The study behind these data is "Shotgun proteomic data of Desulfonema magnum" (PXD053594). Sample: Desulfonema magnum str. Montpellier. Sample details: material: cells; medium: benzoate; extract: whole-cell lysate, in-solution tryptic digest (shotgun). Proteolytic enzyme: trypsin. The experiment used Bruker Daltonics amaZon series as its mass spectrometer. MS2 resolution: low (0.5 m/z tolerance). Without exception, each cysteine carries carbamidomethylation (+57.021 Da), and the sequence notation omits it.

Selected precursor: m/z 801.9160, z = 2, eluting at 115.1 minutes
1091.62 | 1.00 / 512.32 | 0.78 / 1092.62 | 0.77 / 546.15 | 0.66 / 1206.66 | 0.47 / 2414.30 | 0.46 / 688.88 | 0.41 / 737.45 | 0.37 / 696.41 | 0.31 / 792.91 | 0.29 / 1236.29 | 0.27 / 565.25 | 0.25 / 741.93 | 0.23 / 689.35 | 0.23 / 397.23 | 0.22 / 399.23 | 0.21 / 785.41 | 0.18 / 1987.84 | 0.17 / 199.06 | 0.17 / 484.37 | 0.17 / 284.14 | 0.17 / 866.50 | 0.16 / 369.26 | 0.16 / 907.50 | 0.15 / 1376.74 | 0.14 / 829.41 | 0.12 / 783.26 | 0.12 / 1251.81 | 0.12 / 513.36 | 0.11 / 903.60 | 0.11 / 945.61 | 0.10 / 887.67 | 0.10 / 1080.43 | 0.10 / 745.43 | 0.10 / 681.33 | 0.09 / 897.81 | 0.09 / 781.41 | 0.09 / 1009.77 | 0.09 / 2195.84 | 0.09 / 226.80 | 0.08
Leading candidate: IIGIDPGAGIMSTTEK
Reliability: very strong, 99%
Elemental formula: C69H119N17O24S
Calculated monoisotopic mass: 1601.8335 Da
Matched intensity: 69%
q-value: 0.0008
Protein match: Glycine betaine/proline betaine transport system, substrate-binding protein (dnm_029830, A0A975BK36)
Protein's organism: Desulfonema magnum
Neutral mass: 1601.817 Da
Ions assigned: 565.25 -> y(5)+; 696.41 -> y(6)+; 866.50 -> y(8)+; 1091.62 -> y(11)+; 546.15 -> y(11)++; 1206.66 -> y(12)+; 1376.74 -> y(14)+; 688.88 -> y(14)++; 745.43 -> y(15)++; 284.14 -> b(3)+; 397.23 -> b(4)+; 512.32 -> b(5)+; 737.45 -> b(8)+; 907.50 -> b(10)+; 199.06 -> a(2)+; 369.26 -> a(4)+; 484.37 -> a(5)+; 792.91 -> p-H2O++; 513.36 -> b(5)+ isotope; 1092.62 -> y(11)+ isotope